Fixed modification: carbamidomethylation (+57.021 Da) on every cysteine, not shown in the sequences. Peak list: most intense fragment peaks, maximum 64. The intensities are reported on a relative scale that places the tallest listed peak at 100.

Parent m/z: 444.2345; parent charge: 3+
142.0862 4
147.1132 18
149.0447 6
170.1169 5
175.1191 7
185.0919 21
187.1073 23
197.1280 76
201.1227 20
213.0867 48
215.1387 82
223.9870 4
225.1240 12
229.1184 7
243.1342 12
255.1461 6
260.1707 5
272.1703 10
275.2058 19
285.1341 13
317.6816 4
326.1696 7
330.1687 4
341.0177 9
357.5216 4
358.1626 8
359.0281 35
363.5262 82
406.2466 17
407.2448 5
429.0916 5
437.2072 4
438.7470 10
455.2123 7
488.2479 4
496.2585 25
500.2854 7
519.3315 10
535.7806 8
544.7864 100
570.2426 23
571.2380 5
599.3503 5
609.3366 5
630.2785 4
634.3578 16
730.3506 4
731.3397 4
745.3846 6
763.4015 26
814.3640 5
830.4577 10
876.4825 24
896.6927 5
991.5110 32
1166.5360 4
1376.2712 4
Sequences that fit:
1) ELPDLEDLMKK 0.99
Modifications: none
Formula: C58H99N13O20S
Intensity explained: 70%
Bonds covered: 9 of 10
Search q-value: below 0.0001
Source protein: Glyoxalase domain-containing protein 4 (Glod4, G3HTG9)
Observed mass: 1329.682 Da
Residues the ladder does not order: E1-L2
Fragment annotation:
mz,ion
147.1132,y1
185.0919,internal-PD-28
201.1227,internal-DL-28
213.0867,internal-PD
215.1387,a2
225.1240,b2-18
229.1184,internal-DL
243.1342,b2
260.1707,y4(2+)
275.2058,y2
317.6816,y5(2+)
326.1696,internal-LPD
358.1626,internal-DLE
363.5262,y9(3+)
406.2466,y3
437.2072,b4-18
438.7470,y7(2+)
455.2123,b4
496.2585,y8(2+)
519.3315,y4
535.7806,y9-18(2+)
544.7864,y9(2+)
570.2426,internal-PDLED
634.3578,y5
745.3846,y6-18
763.4015,y6
876.4825,y7
991.5110,y8

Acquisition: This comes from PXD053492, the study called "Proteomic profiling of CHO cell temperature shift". Organism(s): Cricetulus griseus. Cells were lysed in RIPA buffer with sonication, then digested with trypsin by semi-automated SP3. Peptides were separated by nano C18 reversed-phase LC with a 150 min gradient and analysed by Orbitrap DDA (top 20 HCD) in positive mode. Sample details: strain: CHO-K1 (monoclonal antibody producing); material: cells; medium: SFM-II; treatment: 37 °C (no shift). enzyme=trypsin. Run on Orbitrap Eclipse, fragmented with HCD.